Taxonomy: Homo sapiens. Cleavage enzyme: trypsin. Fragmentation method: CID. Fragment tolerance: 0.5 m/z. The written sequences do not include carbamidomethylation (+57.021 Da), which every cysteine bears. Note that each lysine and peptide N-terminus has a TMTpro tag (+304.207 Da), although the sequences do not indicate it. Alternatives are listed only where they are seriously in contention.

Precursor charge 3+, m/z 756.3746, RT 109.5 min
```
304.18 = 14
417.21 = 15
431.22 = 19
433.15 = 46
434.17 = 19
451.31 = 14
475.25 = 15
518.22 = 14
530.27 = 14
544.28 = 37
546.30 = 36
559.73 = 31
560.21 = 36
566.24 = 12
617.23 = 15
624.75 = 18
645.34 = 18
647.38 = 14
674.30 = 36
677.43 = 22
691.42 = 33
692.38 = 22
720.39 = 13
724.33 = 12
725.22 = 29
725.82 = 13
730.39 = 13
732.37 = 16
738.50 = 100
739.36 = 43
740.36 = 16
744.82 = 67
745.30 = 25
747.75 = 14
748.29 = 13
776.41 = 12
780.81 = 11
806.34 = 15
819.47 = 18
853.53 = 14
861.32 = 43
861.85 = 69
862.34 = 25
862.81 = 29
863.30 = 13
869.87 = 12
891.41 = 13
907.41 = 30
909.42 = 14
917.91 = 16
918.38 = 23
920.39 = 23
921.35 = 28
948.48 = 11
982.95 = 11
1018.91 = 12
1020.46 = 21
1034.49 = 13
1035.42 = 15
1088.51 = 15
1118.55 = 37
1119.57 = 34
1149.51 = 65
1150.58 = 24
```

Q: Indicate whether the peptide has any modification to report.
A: The answer is no.

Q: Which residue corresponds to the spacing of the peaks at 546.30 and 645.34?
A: Between the peaks lies a gap of 99.04, matching valine (V), for which the residue mass is 99.07.

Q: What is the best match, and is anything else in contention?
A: GLGDEDGSNPFTQVLEER
P(correct): 0.98
Other candidates: nothing close

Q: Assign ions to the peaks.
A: 861.85 b14 2+, 1149.51 b9, 433.15 y3, 1118.55 y9, 560.21 y9 2+, 546.30 y4, 1150.58 b9 iso1, 434.17 y3 iso1, 645.34 y5, 917.91 b15 2+, 475.25 b2, 617.23 y10 2+, 1035.42 b8, 747.75 b12 2+, 647.38 b4, 304.18 y2, 891.41 b6, 776.41 b5, 948.48 b7

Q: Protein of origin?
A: NEDD4-binding protein 3 (N4BP3, O15049), residues 272 to 289.

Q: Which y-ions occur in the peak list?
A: y2, y3, y4, y5, y9 and y10.

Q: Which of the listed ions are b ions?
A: b2, b4, b5, b6, b7, b8, b9, b12, b14 and b15.